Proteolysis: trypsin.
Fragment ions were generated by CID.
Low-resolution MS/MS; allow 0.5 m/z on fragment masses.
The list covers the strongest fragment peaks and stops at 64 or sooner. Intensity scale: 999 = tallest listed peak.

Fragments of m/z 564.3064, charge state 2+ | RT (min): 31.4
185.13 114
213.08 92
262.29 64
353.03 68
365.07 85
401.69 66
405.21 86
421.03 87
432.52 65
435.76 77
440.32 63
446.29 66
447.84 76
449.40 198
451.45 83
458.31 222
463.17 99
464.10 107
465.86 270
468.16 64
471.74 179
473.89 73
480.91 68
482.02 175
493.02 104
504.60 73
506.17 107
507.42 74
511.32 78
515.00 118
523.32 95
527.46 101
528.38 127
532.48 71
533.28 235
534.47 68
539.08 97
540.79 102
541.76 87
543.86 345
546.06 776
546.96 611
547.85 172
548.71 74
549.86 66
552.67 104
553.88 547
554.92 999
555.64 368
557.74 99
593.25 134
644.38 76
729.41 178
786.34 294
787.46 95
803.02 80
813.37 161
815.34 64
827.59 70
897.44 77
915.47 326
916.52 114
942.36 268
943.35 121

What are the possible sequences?
VLEGPVGATER
Conf.: very strong, 99%

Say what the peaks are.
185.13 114 a2
213.08 92 b2
262.29 64 unknown
353.03 68 unknown
365.07 85 unknown
401.69 66 unknown
405.21 86 y3
421.03 87 unknown
432.52 65 unknown
435.76 77 unknown
440.32 63 unknown
446.29 66 unknown
447.84 76 unknown
449.40 198 unknown
451.45 83 unknown
458.31 222 y9++ or y4-H2O
463.17 99 unknown
464.10 107 unknown
465.86 270 unknown
468.16 64 unknown
471.74 179 unknown
473.89 73 unknown
480.91 68 unknown
482.02 175 unknown
493.02 104 unknown
504.60 73 unknown
506.17 107 unknown
507.42 74 unknown
511.32 78 unknown
515.00 118 y10++
523.32 95 unknown
527.46 101 unknown
528.38 127 unknown
532.48 71 unknown
533.28 235 y5
534.47 68 y5 isotope
539.08 97 unknown
540.79 102 unknown
541.76 87 unknown
543.86 345 unknown
546.06 776 unknown
546.96 611 unknown
547.85 172 unknown
548.71 74 unknown
549.86 66 unknown
552.67 104 unknown
553.88 547 unknown
554.92 999 p-H2O++
555.64 368 unknown
557.74 99 unknown
593.25 134 unknown
644.38 76 unknown
729.41 178 y7
786.34 294 y8
787.46 95 y8 isotope
803.02 80 unknown
813.37 161 unknown
815.34 64 unknown
827.59 70 unknown
897.44 77 y9-H2O
915.47 326 y9
916.52 114 y9 isotope
942.36 268 unknown
943.35 121 unknown